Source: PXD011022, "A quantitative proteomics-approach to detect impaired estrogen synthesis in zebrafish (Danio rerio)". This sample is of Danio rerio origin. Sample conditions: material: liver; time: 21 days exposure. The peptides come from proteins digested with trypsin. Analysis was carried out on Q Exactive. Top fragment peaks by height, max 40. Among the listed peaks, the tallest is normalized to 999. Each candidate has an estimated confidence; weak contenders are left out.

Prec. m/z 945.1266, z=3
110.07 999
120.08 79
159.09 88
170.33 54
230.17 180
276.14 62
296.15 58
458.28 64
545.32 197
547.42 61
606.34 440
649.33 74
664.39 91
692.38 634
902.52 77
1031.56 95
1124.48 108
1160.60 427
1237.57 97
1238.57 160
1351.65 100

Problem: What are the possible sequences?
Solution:
1. [TMT6plex]-VESFPIEEHWIIEC[Carbamidomethyl]NDGVFQR, almost certain, 99%

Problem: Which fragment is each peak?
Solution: 606.34 -> y5+ | 1124.48 -> y9+ | 1237.57 -> y10+ | 458.28 -> b2+ | 545.32 -> b3+ | 692.38 -> b4+ | 902.52 -> b6+ | 1031.56 -> b7+ | 1160.60 -> b8+ | 649.33 -> b9++ | 664.39 -> a4+ | 276.14 -> int(FQ) | 110.07 -> H immonium | 120.08 -> F immonium | 159.09 -> W immonium | 230.17 -> whole tag

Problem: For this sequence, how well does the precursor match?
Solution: The computed m/z is 945.1321; the error is therefore -5.8 ppm.

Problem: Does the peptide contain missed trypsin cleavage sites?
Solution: No site was missed.